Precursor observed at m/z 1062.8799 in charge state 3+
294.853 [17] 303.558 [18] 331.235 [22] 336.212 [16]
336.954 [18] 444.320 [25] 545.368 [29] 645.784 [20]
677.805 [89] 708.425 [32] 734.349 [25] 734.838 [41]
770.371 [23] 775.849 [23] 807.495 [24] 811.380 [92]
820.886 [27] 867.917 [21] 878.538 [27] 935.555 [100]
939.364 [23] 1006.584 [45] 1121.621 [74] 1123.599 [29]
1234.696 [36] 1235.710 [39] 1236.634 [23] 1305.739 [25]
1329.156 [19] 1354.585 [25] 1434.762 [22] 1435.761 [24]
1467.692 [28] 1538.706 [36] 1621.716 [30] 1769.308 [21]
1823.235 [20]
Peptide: LAELM[Oxidation]EQHQEELATIEALDAGAVYTLALK, confident
Elemental formula: C140H228N34O48S; Calculated mass: 3185.6166 Da; Precursor mass error: +0.4 ppm; Intensity explained: 70%; Backbone bonds with an ion: 15 of 28; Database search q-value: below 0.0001; Protein: 10-formyltetrahydrofolate dehydrogenase (ALDH1L1, E1BMG9); Residues: 492-520; Species: Bos taurus; Residues whose order the peaks leave open: L1-E11, T14-I15, A27-K29
Peak assignments: 331.235 y3; 444.320 y4; 545.368 y5; 677.805 b11++; 708.425 y6; 734.349 b12++; 807.495 y7; 811.380 b14-H2O++; 867.917 b15-H2O++; 878.538 y8; 935.555 y9; 1006.584 y10; 1121.621 y11; 1234.696 y12; 1235.710 y12 13C; 1305.739 y13; 1354.585 b11; 1434.762 y14; 1435.761 y14 13C; 1467.692 b12; 1538.706 b13

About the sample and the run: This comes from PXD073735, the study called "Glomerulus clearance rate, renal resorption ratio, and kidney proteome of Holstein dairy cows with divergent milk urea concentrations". Taxonomy: Bos taurus. Conditions of this sample: strain: German Holstein; material: kidney cortex and medulla; medium: total mixed ration, 15% crude protein. Digested with trypsin. Data acquired on Q Exactive HF.